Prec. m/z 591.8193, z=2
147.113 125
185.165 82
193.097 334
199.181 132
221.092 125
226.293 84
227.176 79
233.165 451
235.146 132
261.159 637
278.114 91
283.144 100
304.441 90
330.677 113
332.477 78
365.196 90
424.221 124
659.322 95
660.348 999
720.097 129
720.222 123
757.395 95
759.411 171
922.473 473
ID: IKM(ox)NGKAYNK
Chance of being right: 90%
Next best: nothing close
Mods: oxidation on M3
Molecular formula: C51H87N15O15S
Theoretical neutral mass: 1181.6227 Da
Error: +1.2 ppm
Bonds covered: 3 of 9
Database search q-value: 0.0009
Order not shown by the fragments: I1-A7
Annotated peaks:
147.113 125 y1
185.165 82 ?
193.097 334 ?
199.181 132 ?
221.092 125 ?
226.293 84 ?
227.176 79 ?
233.165 451 ?
235.146 132 ?
261.159 637 y2
278.114 91 ?
283.144 100 ?
304.441 90 ?
330.677 113 ?
332.477 78 ?
365.196 90 ?
424.221 124 y3
659.322 95 ?
660.348 999 ?
720.097 129 ?
720.222 123 ?
757.395 95 ?
759.411 171 b7
922.473 473 b8

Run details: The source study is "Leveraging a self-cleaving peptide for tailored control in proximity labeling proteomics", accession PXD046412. Origin (species): Homo sapiens. Proteolysis: trypsin. The mass spectrometer was Q Exactive HF. Processing: isotope clusters collapsed and converted to charge 1; other peaks left as measured.